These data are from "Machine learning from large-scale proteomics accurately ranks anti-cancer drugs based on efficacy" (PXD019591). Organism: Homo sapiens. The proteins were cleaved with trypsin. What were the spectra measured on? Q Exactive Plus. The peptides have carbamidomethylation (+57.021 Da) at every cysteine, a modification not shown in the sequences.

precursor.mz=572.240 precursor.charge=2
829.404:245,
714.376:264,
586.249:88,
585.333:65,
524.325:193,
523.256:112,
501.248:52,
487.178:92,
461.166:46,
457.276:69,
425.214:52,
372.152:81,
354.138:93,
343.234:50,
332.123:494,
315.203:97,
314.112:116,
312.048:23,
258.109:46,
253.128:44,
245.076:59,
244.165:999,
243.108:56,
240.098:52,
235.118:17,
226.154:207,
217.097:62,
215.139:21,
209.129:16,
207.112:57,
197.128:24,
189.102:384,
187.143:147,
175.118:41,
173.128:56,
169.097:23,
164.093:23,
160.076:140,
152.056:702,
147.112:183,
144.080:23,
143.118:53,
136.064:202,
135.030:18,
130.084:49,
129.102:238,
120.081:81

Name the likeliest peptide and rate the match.
1) S[+79.9663]FDEQNVPK | 99%

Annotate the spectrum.
120.081 [F immonium], 129.102 [y1-18], 130.084 [y1-17], 147.112 [y1], 197.128 [internal VP], 217.097 [b2-98], 226.154 [y2-18], 240.098 [internal EQ-18], 243.108 [internal QN], 244.165 [y2], 245.076 [internal DE], 258.109 [internal EQ], 332.123 [b3-98], 343.234 [y3], 354.138 [internal EQN-18], 372.152 [internal EQN], 457.276 [y4], 461.166 [b4-98], 487.178 [internal DEQN], 585.333 [y5], 714.376 [y6], 829.404 [y7]

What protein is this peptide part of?
Supervillin (SVIL, O95425), residues 707 to 715.

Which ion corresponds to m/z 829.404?
The peak at m/z 829.404 is the ion y7, which here means the last 7 residues (DEQNVPK), charge 1+.

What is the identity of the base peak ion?
At m/z 244.165 the ion is y2, which denotes the last 2 residues (PK), charge 1+.